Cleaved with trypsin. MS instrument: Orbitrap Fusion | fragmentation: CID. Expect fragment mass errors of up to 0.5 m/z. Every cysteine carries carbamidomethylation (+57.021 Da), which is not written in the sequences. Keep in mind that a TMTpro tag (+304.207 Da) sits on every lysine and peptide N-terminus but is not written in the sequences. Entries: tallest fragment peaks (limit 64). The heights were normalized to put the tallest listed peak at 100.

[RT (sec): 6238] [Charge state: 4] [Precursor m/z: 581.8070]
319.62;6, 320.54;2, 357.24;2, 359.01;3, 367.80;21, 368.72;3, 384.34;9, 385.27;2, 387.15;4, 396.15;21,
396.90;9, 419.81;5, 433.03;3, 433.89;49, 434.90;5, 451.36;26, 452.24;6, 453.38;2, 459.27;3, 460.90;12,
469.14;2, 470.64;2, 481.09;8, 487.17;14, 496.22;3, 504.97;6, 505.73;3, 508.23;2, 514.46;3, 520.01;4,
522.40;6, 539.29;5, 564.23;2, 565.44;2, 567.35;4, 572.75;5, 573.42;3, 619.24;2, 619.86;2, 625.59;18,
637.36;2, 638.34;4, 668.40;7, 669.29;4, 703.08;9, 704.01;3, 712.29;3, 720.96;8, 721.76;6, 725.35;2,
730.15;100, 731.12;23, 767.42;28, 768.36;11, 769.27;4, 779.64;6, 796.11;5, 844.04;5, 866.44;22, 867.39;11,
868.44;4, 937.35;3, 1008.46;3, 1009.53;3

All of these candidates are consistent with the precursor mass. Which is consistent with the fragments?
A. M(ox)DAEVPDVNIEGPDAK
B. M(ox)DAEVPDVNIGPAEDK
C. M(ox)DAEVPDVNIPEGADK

A, peptide M(ox)DAEVPDVNIEGPDAK.

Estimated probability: 99%
Peak annotations:
y(1): 451.36
y(2): 522.40
y(4)^2: 367.80
y(6)^2: 460.90
y(11)^2: 730.15
y(12)^2: 779.64
y(13)^2: 844.04
b(2): 567.35
b(3): 638.34
b(4): 767.42
b(4)^2: 384.34
b(5): 866.44
b(5)^2: 433.89
b(10)^2: 703.08
a(2): 539.29
b(4) M+1: 768.36
b(5) M+1: 867.39